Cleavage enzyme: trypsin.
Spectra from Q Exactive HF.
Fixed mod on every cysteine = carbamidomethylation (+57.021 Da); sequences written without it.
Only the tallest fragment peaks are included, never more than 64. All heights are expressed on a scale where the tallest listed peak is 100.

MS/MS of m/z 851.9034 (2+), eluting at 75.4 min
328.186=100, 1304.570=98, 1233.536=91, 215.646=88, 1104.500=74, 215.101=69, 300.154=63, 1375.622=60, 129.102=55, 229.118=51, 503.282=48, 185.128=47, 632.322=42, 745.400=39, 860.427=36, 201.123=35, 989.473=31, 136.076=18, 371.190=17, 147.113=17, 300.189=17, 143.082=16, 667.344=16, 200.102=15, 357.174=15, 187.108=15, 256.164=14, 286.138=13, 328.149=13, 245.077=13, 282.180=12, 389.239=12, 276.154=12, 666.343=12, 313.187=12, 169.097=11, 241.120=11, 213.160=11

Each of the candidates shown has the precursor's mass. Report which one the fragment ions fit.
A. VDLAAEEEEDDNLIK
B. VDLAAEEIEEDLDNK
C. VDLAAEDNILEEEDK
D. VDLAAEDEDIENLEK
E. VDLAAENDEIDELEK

Choose D, VDLAAEDEDIENLEK. Tally of matched b and y ions: 7 for A, 7 for B, 8 for C, 14 for D and 9 for E.

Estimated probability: 0.99
Ions assigned:
129.102  y1-H2O
143.082  int(AA)
147.113  y1
185.128  int(LA)
187.108  a2
201.123  int(DL-CO)
215.101  b2
229.118  int(DL)
245.077  int(ED)
256.164  int(LAA)
276.154  y2
300.154  int(DLA)
300.189  a3
328.186  b3
357.174  int(IEN)
371.190  int(DLAA)
389.239  y3
503.282  y4
632.322  y5
745.400  y6
860.427  y7
989.473  y8
1104.500  y9
1233.536  y10
1304.570  y11
1375.622  y12